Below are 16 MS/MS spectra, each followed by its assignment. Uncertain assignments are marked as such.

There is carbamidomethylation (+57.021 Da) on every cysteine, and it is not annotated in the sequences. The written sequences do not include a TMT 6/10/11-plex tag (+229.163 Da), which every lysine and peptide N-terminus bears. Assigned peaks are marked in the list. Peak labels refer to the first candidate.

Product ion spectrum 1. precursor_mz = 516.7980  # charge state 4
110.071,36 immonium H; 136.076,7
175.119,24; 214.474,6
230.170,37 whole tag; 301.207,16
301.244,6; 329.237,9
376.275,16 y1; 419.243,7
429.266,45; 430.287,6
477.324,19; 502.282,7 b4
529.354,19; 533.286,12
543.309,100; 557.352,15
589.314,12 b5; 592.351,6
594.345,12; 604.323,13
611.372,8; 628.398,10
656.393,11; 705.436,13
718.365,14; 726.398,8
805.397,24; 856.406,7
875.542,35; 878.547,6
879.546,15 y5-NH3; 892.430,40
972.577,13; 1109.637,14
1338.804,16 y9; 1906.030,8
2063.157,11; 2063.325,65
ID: SGGASHSELIHNLRK
Match confidence: good, 90%
Mass error: -0.6 ppm
Backbone bonds with an ion: 4 of 14
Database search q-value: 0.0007

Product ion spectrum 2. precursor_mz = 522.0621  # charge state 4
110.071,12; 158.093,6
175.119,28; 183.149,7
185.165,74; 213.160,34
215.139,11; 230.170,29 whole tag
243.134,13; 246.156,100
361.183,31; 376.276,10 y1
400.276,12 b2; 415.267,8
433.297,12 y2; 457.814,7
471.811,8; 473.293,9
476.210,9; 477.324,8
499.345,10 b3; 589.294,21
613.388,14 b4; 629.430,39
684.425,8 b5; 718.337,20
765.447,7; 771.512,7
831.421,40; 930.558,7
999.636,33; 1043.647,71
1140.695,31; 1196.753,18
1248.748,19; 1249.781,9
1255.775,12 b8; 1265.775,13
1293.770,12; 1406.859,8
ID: GIVNAVKDPDANGK
Match confidence: good, 90%
Mass error: -0.3 ppm
Backbone bonds with an ion: 7 of 13
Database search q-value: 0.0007

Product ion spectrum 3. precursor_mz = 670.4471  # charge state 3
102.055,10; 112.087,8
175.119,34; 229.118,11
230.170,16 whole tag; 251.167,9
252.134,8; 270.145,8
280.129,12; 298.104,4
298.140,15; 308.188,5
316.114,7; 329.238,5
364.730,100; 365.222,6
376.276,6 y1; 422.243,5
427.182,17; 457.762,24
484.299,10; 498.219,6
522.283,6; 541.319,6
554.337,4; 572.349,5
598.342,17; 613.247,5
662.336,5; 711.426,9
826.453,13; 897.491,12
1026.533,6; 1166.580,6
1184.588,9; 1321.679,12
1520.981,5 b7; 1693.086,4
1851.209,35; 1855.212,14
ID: KKVSYVQLK
Match confidence: good, 90%
Mass error: -1.3 ppm
Backbone bonds with an ion: 2 of 8
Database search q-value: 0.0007

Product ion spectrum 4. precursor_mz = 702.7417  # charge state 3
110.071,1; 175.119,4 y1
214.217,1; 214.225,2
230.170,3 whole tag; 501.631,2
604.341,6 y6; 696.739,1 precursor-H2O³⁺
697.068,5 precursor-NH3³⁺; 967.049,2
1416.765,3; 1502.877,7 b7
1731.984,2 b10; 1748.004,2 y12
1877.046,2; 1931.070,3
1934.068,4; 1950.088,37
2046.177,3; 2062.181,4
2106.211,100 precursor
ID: EGQKEKDTAGVTR
Match confidence: good, 90%
Mass error: -0.8 ppm
Backbone bonds with an ion: 4 of 12
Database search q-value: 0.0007

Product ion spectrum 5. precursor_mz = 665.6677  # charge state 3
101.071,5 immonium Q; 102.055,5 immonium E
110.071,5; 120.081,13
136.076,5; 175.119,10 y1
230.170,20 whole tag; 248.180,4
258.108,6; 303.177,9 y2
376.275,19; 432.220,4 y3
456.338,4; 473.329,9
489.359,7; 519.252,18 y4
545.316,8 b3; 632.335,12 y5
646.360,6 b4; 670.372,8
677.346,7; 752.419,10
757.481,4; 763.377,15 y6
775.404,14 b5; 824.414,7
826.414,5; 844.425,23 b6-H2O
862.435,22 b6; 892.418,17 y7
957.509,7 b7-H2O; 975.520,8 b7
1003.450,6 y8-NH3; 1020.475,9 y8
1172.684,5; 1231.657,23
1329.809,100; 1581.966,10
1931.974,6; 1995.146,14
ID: SLDTESLQEMISEQR
Match confidence: firm, 99%
Mass error: -0.8 ppm
Backbone bonds with an ion: 12 of 14
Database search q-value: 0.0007

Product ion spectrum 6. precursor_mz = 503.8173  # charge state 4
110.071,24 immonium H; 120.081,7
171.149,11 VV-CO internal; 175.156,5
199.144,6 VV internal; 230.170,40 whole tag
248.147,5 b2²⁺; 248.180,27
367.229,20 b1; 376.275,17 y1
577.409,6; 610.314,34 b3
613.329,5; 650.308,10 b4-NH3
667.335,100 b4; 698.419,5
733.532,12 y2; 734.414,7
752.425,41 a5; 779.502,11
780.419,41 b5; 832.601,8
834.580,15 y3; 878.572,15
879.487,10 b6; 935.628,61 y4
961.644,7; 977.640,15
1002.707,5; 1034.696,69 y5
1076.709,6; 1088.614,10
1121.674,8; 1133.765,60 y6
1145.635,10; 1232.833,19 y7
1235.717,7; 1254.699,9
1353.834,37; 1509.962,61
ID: HQDGLVVVTTKK
Match confidence: firm, 99%
Mass error: +0.1 ppm
Backbone bonds with an ion: 11 of 11
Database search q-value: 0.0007

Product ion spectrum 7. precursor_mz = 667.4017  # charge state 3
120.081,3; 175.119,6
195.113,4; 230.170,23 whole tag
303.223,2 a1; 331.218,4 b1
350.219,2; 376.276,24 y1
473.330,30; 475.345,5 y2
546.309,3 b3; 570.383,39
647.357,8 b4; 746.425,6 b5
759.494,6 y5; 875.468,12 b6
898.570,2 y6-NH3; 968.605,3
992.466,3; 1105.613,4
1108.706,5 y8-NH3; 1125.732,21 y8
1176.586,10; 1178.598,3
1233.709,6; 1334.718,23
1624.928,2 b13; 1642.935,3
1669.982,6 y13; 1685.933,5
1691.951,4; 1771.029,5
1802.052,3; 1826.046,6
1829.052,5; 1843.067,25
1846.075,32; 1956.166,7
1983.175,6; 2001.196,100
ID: TTNTVEPLRGNLVK
Match confidence: firm, 99%
Mass error: +0.1 ppm
Backbone bonds with an ion: 8 of 13
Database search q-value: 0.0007

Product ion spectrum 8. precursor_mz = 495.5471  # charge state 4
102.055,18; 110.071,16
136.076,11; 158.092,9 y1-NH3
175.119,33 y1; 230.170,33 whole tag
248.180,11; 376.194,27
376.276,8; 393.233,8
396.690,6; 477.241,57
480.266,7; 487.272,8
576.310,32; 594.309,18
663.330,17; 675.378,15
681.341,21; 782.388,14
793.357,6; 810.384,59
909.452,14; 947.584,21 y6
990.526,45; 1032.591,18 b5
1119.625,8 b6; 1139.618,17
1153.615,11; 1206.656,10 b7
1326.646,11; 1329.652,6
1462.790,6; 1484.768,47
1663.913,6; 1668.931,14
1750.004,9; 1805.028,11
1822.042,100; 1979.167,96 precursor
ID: CIKGDSSIQKR
Match confidence: good, 90%
Mass error: -0.5 ppm
Backbone bonds with an ion: 4 of 10
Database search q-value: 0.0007

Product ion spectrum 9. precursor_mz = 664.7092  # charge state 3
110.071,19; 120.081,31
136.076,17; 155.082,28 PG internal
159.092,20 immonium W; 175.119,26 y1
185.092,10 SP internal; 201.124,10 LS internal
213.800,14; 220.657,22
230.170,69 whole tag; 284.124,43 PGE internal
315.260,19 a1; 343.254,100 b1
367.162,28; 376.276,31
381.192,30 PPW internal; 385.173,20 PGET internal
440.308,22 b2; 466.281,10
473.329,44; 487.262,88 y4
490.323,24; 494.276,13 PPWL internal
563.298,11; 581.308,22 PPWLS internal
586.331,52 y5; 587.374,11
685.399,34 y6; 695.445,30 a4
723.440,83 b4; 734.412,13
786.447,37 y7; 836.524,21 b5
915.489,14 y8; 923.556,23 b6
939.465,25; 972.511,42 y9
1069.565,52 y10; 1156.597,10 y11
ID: LPPWLSPGETVVPSQR
Match confidence: firm, 99%
Mass error: +0.7 ppm
Backbone bonds with an ion: 12 of 15
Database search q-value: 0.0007

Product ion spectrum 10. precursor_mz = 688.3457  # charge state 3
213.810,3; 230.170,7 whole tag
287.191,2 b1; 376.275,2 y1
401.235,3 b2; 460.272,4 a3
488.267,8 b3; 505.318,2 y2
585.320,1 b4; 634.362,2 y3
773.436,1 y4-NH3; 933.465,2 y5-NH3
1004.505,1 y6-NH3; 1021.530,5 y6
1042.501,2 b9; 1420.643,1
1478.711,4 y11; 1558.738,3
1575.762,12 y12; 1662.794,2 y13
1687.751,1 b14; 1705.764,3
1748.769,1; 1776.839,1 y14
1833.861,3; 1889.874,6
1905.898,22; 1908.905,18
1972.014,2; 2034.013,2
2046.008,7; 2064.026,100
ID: GNSPPSSGEACREEK
Match confidence: firm, 99%
Mass error: -0.1 ppm
Backbone bonds with an ion: 8 of 14
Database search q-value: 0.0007

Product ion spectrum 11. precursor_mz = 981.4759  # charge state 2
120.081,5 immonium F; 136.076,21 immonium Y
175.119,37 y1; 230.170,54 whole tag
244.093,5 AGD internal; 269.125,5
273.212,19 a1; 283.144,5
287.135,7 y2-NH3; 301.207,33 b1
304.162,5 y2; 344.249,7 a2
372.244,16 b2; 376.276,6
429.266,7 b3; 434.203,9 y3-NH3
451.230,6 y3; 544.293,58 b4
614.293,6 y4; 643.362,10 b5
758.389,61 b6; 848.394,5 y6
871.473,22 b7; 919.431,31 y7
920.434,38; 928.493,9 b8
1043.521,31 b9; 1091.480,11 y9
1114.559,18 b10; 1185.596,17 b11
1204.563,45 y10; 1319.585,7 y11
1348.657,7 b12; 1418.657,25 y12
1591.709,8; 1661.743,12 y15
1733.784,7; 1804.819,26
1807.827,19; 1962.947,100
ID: AAGDVDIGDAAYYFER
Match confidence: firm, 99%
Mass error: +0.1 ppm
Backbone bonds with an ion: 15 of 15
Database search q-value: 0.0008

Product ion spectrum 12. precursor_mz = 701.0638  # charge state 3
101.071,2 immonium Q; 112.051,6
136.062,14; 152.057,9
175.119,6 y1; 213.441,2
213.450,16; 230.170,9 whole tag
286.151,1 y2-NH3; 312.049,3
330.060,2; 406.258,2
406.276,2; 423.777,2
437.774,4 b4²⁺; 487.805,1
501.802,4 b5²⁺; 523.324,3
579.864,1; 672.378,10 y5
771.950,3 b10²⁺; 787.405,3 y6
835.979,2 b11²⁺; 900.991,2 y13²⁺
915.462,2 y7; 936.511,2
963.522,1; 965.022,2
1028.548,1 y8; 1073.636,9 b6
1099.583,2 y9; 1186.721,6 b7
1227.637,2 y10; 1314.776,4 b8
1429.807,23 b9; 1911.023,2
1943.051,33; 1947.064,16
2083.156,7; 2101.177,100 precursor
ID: ASKEQALQDLQQQR
Match confidence: firm, 99%
Mass error: +0.1 ppm
Backbone bonds with an ion: 10 of 13
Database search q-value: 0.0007

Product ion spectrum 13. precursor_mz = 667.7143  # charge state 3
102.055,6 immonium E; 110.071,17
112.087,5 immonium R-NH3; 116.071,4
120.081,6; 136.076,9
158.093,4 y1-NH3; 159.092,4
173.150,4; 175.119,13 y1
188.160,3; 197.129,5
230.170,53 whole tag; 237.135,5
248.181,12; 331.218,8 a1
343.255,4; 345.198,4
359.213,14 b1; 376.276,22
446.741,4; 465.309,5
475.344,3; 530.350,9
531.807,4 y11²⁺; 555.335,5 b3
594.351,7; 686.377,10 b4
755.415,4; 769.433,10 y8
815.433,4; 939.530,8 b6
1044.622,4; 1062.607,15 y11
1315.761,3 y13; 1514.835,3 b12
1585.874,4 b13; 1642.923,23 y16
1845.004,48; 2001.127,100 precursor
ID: EPVMPRPPVPANALGAR
Match confidence: firm, 99%
Mass error: +0.9 ppm
Backbone bonds with an ion: 8 of 16
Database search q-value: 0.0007

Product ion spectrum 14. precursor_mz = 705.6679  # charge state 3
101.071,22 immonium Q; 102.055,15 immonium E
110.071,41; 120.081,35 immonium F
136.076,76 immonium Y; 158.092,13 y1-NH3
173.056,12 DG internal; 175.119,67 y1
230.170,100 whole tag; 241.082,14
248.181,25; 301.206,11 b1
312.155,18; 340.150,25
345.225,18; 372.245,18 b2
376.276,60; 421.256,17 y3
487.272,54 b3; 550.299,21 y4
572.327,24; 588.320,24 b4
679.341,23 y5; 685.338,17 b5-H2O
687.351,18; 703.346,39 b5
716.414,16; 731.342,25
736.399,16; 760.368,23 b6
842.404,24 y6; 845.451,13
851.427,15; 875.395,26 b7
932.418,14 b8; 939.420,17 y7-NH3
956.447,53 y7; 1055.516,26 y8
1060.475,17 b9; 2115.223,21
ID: AADTDGDGQVNYEEFVR
Match confidence: firm, 99%
Mass error: +3.0 ppm
Backbone bonds with an ion: 15 of 16
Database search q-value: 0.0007

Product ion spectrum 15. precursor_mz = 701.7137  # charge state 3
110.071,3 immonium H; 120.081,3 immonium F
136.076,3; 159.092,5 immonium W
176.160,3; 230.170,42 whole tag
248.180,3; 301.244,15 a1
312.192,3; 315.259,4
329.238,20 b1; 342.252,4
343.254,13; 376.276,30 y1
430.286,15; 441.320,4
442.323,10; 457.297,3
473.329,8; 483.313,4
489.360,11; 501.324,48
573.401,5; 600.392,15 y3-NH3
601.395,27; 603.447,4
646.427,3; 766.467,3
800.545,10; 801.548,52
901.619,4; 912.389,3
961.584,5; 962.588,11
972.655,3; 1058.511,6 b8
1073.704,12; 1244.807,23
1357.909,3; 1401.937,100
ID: VFHGADSDIEWLQK
Match confidence: tentative, 50%
Also possible: VFHGADSDIEWQLK - speculative, 10%
Two adjacent residues could be the other way round.

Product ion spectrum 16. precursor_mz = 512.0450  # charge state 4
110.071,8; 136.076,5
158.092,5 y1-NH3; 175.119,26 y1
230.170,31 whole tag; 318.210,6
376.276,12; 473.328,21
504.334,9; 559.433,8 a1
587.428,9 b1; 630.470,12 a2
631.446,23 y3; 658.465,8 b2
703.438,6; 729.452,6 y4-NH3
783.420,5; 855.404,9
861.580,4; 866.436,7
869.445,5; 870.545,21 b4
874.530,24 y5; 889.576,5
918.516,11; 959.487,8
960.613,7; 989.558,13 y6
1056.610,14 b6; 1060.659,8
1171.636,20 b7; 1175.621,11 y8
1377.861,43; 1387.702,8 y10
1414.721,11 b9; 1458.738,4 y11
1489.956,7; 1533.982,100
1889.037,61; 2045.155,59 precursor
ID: KAPDADDQDVKR
Match confidence: firm, 99%
Mass error: -0.6 ppm
Backbone bonds with an ion: 7 of 11
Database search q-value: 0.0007

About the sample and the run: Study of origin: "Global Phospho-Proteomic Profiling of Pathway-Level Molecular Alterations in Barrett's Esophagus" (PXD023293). Taxon: Homo sapiens. Enzyme: trypsin. Note that the instrument was Q Exactive HF-X. Note that fragments of known charge are reported as if singly charged.